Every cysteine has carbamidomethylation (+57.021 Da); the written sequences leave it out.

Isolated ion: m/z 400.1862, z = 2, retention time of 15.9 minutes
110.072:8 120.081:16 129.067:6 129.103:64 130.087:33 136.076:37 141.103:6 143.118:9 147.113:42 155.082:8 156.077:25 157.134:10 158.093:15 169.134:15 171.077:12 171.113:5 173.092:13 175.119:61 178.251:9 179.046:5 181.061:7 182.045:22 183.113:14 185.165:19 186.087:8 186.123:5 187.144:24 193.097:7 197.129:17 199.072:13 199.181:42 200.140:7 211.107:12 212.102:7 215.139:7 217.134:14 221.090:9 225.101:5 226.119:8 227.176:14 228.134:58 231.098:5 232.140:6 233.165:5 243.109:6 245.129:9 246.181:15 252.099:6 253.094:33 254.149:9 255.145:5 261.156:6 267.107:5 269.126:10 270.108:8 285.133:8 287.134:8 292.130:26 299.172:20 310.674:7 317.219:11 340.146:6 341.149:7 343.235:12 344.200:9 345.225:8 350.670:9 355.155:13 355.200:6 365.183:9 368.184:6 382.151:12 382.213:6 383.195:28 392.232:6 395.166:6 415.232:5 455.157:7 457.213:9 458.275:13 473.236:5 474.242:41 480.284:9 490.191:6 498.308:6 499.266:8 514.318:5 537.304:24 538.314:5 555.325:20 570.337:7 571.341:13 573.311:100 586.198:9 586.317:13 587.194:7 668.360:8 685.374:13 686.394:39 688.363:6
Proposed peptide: DM(ox)GYAVK (0.90)
Modifications: oxidation on M2 | Matched intensity: 18% | Precursor neutral mass: 798.358 Da | Order not fixed by the main ion series: D1-M2
Fragment ions: y1-H2O 129.103; y1 147.113; Imm-Y 136.076; y1-NH3 130.087; y5 537.304; y2 246.181; b2-CH4SO 199.072; y3 317.219; y4 480.284; b5-CH4SO 490.191

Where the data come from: The material is from Moorella thermoacetica ATCC 39073. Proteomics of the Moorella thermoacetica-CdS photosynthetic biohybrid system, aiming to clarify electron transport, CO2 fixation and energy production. Protein cleavage by trypsin. Spectra from Orbitrap Fusion Lumos, fragmentation method HCD.